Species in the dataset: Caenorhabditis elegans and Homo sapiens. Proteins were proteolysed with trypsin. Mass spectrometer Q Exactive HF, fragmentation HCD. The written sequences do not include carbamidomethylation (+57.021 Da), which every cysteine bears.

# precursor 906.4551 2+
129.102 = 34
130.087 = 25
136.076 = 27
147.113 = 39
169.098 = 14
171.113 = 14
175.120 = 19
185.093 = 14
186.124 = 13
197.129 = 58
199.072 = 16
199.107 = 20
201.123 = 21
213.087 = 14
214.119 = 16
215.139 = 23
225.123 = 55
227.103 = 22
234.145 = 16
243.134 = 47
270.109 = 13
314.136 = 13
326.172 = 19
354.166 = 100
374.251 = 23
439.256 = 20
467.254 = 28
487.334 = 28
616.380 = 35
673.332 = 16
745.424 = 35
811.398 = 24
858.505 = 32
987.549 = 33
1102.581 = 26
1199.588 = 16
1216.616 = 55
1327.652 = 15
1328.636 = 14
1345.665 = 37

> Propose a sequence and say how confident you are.
(-17.03)-QLELENDELEELRAK
Chance of being right: 99%
Lower-ranked matches: none

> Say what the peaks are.
147.113 is y1; 374.251 is y3; 487.334 is y4; 616.380 is y5; 745.424 is y6; 858.505 is y7; 987.549 is y8; 1102.581 is y9; 1216.616 is y10; 1345.665 is y11; 673.332 is y11++; 225.123 is b2; 354.166 is b3; 467.254 is b4; 129.102 is y1-H2O; 130.087 is y1-NH3; 201.123 is y2-NH3; 1199.588 is y10-NH3; 1327.652 is y11-H2O; 1328.636 is y11-NH3; 197.129 is a2; 326.172 is a3; 439.256 is a4; 215.139 is int. LE-CO; 243.134 is int. LE